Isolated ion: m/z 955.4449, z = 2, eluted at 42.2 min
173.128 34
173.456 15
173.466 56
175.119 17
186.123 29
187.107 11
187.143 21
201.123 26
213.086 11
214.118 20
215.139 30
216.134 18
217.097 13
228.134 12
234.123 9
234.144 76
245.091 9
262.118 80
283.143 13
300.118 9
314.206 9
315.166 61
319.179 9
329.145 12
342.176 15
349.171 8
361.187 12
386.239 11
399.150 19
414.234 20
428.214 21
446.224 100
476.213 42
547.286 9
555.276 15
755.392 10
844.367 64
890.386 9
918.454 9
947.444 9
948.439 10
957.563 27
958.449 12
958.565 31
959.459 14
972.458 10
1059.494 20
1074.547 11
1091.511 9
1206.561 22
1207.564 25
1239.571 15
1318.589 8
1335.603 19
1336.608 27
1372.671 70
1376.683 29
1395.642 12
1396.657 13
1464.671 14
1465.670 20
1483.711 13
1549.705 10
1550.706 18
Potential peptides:
1. FNVDVEFSKPDADPDSK [very strong, 99%]
Mods: none
Chemical formula: C84H124N20O31
Calculated monoisotopic mass: 1908.8741 Da
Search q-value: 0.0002
Order not fixed by the main ion series: F1-N2, P10-D13, S16-K17
Peaks accounted for: 216.134 y2-H2O | 234.123 a2 | 234.144 y2 | 245.091 b2-NH3 | 262.118 b2 | 300.118 internal PDS | 329.145 internal NVD | 349.171 y3 | 361.187 b3 | 399.150 internal PDAD | 428.214 y4-H2O | 446.224 y4 | 476.213 b4 | 844.367 y8 | 972.458 y9 | 1059.494 y10 | 1206.561 y11 | 1207.564 y11 isotope | 1335.603 y12 | 1336.608 y12 isotope | 1464.671 b13 | 1465.670 b13 isotope | 1549.705 y14 | 1550.706 y14 isotope

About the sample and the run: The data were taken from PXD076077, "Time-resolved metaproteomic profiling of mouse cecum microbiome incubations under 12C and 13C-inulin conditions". Proteolysis: trypsin. For these measurements the instrument was Orbitrap Fusion and fragmentation was done by HCD.